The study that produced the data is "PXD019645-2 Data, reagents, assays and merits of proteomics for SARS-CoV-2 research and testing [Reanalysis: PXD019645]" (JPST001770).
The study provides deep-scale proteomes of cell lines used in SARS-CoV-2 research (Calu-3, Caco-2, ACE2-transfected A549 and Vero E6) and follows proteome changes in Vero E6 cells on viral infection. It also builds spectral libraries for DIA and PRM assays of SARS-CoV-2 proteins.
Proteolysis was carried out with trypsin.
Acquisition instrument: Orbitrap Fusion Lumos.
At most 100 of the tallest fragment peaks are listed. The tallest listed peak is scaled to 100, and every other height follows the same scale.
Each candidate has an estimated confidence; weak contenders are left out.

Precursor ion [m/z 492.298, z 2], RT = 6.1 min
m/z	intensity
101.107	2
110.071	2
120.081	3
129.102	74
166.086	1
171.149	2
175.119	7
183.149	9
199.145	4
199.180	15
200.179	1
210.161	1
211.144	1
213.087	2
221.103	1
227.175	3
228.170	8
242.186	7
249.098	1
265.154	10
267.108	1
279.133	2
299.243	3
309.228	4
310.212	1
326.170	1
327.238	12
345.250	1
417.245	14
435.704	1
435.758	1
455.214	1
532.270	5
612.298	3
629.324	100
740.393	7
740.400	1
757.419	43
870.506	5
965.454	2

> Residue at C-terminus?
Residue: arginine (R).

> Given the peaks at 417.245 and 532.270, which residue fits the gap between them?
The spacing of 115.025 matches aspartate (D), whose residue mass is 115.027.

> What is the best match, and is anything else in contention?
LLKPDIER
Assignment confidence: 0.99
Next best: none close

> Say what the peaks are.
175.119 -> y1, 417.245 -> y3, 532.270 -> y4, 629.324 -> y5, 757.419 -> y6, 870.506 -> y7, 435.758 -> y7++, 227.175 -> b2, 612.298 -> y5-NH3, 740.393 -> y6-NH3, 199.180 -> a2, 213.087 -> int(PD), 242.186 -> int(LK), 326.170 -> int(PDI), 455.214 -> int(PDIE), 101.107 -> immonium K

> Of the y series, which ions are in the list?
y1, y3, y4, y5, y6 and y7.

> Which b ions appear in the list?
b2.